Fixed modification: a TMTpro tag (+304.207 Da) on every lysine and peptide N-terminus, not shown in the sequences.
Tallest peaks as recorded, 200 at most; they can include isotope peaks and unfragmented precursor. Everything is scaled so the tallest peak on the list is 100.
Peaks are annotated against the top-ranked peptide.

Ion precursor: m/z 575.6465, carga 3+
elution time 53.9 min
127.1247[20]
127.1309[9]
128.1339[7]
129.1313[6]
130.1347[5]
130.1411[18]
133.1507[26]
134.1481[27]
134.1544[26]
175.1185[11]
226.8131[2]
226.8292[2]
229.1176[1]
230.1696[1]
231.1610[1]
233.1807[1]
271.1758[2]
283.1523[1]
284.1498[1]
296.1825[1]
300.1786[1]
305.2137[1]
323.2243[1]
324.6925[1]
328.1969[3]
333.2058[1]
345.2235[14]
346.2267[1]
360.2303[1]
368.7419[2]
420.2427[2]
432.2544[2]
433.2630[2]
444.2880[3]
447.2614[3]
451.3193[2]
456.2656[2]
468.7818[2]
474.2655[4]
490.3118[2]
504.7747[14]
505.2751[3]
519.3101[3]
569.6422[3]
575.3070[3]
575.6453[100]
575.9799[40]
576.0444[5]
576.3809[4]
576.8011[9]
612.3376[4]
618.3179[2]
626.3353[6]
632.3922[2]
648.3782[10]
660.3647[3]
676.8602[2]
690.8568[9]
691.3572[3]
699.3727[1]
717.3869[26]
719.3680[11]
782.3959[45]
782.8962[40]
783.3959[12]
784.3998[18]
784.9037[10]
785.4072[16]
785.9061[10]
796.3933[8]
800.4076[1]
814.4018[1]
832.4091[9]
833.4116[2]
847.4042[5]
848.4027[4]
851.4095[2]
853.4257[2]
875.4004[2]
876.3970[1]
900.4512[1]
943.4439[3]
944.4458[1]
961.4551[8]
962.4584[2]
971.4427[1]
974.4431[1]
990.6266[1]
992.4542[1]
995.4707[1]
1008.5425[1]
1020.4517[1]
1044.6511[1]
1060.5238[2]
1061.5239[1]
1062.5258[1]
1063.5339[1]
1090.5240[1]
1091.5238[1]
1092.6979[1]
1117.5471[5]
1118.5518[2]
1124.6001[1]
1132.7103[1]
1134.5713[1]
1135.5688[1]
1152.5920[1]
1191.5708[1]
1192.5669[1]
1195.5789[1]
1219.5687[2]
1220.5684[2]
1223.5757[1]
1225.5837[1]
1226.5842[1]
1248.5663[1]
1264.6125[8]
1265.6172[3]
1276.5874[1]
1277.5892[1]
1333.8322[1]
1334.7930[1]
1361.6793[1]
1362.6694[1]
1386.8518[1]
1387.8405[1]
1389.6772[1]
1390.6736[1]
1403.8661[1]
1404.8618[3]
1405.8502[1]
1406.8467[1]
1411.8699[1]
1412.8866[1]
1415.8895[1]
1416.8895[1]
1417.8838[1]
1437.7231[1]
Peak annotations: y1 at 175.1185, y3 at 345.2235, y4 at 474.2655, y6 at 660.3647, y7 at 717.3869, y8 at 832.4091, y9 at 961.4551, y10 at 1060.5238, y11 at 1117.5471, y12 at 1264.6125, b1^2 at 231.1610, b3^2 at 333.2058, b5^2 at 447.2614, b6 at 1008.5425, b6^2 at 504.7747, b8 at 1152.5920, b9^2 at 626.3353, b10^2 at 690.8568, b11 at 1437.7231, b11^2 at 719.3680, y2-17 at 271.1758, y3-17 at 328.1969, y7-18 at 699.3727, y8-18 at 814.4018, y9-18 at 943.4439, b2-17^2 at 296.1825, b3-17 at 648.3782, b3-17^2 at 324.6925, b8-17 at 1135.5688, a8 at 1124.6001, prec-18^3 at 569.6422, prec^3 at 575.6453, internal VE at 229.1176, cleaved tag at 305.2137, reporter ion at 127.1247, reporter ion at 127.1309, reporter ion at 128.1339, reporter ion at 129.1313, reporter ion at 130.1347, reporter ion at 130.1411, reporter ion at 133.1507, reporter ion at 134.1481, reporter ion at 134.1544, y3 M+1 at 346.2267, b6^2 M+1 at 505.2751, prec^3 M+1 at 575.9799, b10^2 M+1 at 691.3572, y8 M+1 at 833.4116, y9-18 M+1 at 944.4458, y9 M+1 at 962.4584, y10 M+1 at 1061.5239, y11 M+1 at 1118.5518, y12 M+1 at 1265.6172
ID: RFGVEDGSVEGLR
ID confidence: 0.99
Mods: only the fixed ones | Formula: C68[13C]7H122N20[15N]2O24 | Precursor error: -0.1 ppm | Precursor neutral mass: 1723.918 Da | Order not shown by the fragments: none

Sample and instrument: The protein sample was treated with trypsin for digestion. For these measurements the instrument was Orbitrap Fusion Lumos.